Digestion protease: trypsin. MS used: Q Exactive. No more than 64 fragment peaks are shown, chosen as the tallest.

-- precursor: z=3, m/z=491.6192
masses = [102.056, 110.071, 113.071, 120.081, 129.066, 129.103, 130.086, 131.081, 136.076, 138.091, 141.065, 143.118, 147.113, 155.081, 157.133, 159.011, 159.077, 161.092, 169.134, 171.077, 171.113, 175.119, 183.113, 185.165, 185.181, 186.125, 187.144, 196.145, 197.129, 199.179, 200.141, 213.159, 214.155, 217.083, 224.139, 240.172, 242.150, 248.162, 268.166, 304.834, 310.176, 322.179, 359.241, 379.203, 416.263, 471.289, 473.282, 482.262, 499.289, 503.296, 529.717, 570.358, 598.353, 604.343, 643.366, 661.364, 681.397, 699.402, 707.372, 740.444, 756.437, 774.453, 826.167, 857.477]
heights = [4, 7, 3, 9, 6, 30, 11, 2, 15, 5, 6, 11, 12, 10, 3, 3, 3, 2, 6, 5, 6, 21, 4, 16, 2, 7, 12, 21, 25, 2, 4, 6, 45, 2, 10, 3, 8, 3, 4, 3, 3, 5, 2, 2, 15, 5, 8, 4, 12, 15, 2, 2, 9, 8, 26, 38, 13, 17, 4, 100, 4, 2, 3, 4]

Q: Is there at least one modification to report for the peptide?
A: None to report.

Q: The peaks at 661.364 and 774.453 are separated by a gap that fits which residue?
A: The difference is 113.089, which corresponds to leucine or isoleucine (L/I), residue mass 113.084.

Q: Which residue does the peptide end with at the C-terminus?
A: Arginine, R.

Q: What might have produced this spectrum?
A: KGEIAVTIGTSGAIR (prob. 99%)

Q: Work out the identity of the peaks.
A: {"y7": 661.364, "y1": 175.119, "b7": 699.402, "y5": 503.296, "y4": 416.263, "b7-H2O": 681.397, "b5": 499.289, "b6": 598.353, "int(GAI)": 242.150, "y6": 604.343, "b2": 186.125, "y7-H2O 2+": 322.179, "imm. E": 102.056, "b5-NH3": 482.262, "y8-H2O": 756.437, "y8": 774.453, "a6": 570.358, "y3": 359.241}

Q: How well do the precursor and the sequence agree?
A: The calculated m/z is 491.6192, so the error is 0.0 ppm.

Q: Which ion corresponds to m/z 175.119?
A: The signal at m/z 175.119 is annotated y1: the last residue (R), charge 1+.

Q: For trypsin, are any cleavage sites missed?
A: Missed cleavages: 1; C-terminal to K1.